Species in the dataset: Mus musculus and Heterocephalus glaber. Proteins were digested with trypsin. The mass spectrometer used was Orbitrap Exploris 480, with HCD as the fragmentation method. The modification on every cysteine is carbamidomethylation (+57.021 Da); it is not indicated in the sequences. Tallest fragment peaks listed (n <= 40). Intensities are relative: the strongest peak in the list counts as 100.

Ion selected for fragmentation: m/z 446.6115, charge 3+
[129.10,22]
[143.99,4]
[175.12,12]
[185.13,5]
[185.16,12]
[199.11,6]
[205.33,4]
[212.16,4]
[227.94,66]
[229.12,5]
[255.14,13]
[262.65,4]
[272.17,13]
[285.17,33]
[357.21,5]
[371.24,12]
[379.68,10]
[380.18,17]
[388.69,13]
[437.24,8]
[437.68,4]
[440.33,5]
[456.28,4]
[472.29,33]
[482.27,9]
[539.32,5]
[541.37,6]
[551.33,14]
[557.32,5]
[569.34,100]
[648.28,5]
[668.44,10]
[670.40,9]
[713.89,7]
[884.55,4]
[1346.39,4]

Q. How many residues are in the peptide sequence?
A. It contains 12 residues.

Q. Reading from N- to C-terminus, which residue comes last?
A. The residue is arginine (R).

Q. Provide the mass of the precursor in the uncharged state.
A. From (m/z − 1.00728) × 3 we get 1336.813 Da.

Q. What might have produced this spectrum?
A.
1) VLKVEVTPTVPR (prob. 99%)

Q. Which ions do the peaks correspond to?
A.
175.12  y1+
185.16  a2+
199.11  internal TP
229.12  internal VE
255.14  y2-NH3+
272.17  y2+
285.17  y5++
357.21  internal KVE
371.24  y3+
440.33  b4+
472.29  y4+
551.33  y5-H2O+
569.34  y5+
668.44  b6+

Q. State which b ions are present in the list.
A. b4 and b6.